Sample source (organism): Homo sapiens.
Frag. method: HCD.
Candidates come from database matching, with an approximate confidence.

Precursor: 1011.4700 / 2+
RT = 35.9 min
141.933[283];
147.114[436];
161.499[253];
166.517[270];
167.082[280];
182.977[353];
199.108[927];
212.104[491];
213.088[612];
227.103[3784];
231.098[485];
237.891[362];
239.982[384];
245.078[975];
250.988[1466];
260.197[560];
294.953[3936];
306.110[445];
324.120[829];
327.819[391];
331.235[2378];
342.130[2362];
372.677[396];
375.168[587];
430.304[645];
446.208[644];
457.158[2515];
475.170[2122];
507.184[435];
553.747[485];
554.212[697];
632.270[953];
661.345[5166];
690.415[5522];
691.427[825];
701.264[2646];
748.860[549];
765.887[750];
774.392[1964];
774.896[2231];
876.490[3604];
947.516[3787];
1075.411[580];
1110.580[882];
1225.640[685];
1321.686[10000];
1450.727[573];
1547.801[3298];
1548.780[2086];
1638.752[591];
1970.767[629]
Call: ETEDPEPNYAGEPYVAIK [99%]
PTMs: none
Theoretical neutral mass: 2020.9266 Da
Matched intensity: 80%
Bond coverage: 12 of 17
Order not shown by the fragments: E1-T2, E3-D4, P7-N8, G11-E12, P13-Y14
Peaks accounted for: 1321.686 (y12), 690.415 (y6), 661.345 (y12 2+), 947.516 (y9), 227.103 (internal PE), 876.490 (y8), 1547.801 (y14), 701.264 (b6), 457.158 (b4-H2O), 331.235 (y3), 342.130 (b3-H2O), 774.896 (y14 2+ 13C), 475.170 (b4), 774.392 (y14 2+), 245.078 (internal ED), 632.270 (internal PNYAGE), 199.108 (internal PE-CO), 1110.580 (y10), 765.887 (y14-NH3 2+), 554.212 (b5-H2O), 430.304 (y4), 446.208 (internal PNYA), 213.088 (b2-H2O), 375.168 (internal PNY), 1075.411 (b9), 1450.727 (y13), 260.197 (y2), 212.104 (internal PN), 231.098 (b2), 147.114 (y1)